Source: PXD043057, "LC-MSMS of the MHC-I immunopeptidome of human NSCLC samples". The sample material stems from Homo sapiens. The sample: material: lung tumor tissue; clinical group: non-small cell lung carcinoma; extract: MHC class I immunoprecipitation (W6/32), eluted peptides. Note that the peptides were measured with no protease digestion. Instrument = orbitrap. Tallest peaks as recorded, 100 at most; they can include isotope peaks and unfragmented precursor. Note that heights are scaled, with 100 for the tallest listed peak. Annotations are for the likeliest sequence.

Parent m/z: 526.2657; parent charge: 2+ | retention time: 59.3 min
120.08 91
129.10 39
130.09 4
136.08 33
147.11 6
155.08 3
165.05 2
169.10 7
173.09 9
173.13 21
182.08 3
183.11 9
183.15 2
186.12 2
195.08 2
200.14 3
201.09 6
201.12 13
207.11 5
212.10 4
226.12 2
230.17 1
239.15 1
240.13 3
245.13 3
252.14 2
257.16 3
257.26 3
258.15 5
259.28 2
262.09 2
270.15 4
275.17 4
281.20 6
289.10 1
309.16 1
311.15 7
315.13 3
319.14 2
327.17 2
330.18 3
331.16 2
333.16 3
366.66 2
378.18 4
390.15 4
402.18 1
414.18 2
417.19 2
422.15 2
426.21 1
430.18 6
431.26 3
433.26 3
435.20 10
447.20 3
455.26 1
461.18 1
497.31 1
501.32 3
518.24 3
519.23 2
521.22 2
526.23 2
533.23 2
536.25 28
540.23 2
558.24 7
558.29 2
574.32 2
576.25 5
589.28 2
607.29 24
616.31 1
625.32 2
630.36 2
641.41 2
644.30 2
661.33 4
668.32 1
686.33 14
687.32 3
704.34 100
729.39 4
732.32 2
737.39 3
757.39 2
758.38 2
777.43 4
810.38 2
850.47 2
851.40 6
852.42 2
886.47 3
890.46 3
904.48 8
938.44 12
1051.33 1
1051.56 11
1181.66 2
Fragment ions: 147.11 is y1 +K; 275.17 is y2 +Q; 378.18 is y3 +C; 435.20 is y4 +G; 536.25 is y5 +T; 607.29 is y6 +A; 704.34 is y7 +P; 851.40 is y8 +F; 426.21 is y8 2+; 938.44 is y9 +S; 201.12 is b2 +IS; 129.10 is y1-H2O; 130.09 is y1-NH3; 257.16 is y2-H2O; 258.15 is y2-NH3; 417.19 is y4-H2O; 518.24 is y5-H2O; 519.23 is y5-NH3; 589.28 is y6-H2O; 686.33 is y7-H2O; 687.32 is y7-NH3; 183.11 is b2-H2O; 330.18 is b3-H2O; 173.13 is a2; 155.08 is internal AT-H2O; 169.10 is internal PA; 173.09 is internal AT; 245.13 is internal FP; 252.14 is internal PAT-H2O; 262.09 is internal TGC; 270.15 is internal PAT; 289.10 is internal GCQ; 327.17 is internal PATG; 390.15 is internal TGCQ; 430.18 is internal PATGC; 558.24 is internal PATGCQ; 120.08 is immonium F
Ranking:
* ISFPATGCQK (0.99)
Molecular formula: C46H74N12O14S
Calculated monoisotopic mass: 1050.5168 Da
Protein: Small ribosomal subunit protein eS6 (RPS6, P62753)
Position in protein: 5-14
Protein's organism: Homo sapiens
Observed mass: 1050.517 Da
Order not fixed by the main ion series: none